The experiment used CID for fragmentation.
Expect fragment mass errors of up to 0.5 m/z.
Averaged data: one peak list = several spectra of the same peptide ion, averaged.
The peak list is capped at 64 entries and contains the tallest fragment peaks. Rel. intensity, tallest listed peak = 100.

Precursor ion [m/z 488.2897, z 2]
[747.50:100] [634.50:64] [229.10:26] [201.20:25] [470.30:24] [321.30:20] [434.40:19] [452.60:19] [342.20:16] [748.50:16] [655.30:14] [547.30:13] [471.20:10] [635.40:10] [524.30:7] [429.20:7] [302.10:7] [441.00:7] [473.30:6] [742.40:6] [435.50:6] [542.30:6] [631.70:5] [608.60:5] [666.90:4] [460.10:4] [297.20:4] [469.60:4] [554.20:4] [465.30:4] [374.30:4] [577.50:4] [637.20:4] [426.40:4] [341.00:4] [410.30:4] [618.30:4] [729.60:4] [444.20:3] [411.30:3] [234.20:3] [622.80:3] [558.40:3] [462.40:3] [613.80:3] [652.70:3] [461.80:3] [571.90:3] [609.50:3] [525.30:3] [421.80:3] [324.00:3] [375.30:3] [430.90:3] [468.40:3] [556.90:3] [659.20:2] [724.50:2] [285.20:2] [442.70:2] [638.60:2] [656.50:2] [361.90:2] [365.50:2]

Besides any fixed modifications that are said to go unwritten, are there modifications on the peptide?
The answer is no.

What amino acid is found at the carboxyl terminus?
Lysine, i.e. K.

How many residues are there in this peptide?
It has 9 residues.

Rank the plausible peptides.
DLLSLISSK
Confidence: 99%

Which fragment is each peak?
201.20 a2, 229.10 b2, 234.20 y2, 321.30 y3, 342.20 b3, 429.20 b4, 434.40 y4, 435.50 y4 13C, 524.30 b5-18, 525.30 b5-18 13C, 542.30 b5, 547.30 y5, 634.50 y6, 635.40 y6 13C, 655.30 b6, 724.50 b7-18, 742.40 b7, 747.50 y7, 748.50 y7 13C

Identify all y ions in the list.
y2, y3, y4, y5, y6 and y7.